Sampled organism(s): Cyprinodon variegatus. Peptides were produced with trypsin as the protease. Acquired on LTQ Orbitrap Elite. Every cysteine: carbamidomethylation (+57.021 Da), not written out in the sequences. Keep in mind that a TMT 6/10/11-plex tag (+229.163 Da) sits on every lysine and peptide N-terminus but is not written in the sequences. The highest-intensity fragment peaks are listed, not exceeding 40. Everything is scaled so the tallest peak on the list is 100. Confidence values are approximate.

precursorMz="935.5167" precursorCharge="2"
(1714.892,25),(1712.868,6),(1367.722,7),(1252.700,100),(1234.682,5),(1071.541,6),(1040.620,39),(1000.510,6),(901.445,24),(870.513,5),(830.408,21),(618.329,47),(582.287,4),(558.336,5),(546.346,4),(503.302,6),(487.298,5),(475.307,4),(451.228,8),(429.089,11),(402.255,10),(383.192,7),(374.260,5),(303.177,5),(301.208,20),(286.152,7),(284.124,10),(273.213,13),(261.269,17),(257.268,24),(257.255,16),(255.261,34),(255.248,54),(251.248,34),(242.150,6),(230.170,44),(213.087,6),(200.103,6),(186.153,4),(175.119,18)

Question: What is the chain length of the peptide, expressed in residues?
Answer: 16 residues in total.

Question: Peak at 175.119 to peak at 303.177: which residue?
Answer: The residue matching the gap of 128.058 is glutamine (Q), residue mass 128.059.

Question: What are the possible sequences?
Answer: ATTDPDAVAQLAALQR
Reliability: 99%

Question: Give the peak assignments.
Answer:
175.119,y1
303.177,y2
487.298,y4
558.336,y5
870.513,y8
1040.620,y10
1252.700,y12
1367.722,y13
301.208,b1
402.255,b2
503.302,b3
618.329,b4
830.408,b6
901.445,b7
1000.510,b8
286.152,y2-NH3
1234.682,y12-H2O
273.213,a1
374.260,a2
475.307,a3
200.103,internal AQ
213.087,internal DP
242.150,internal QL
284.124,internal PDA
383.192,internal PDAV
582.287,internal PDAVAQ
230.170,whole tag

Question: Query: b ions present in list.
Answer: b1, b2, b3, b4, b6, b7 and b8.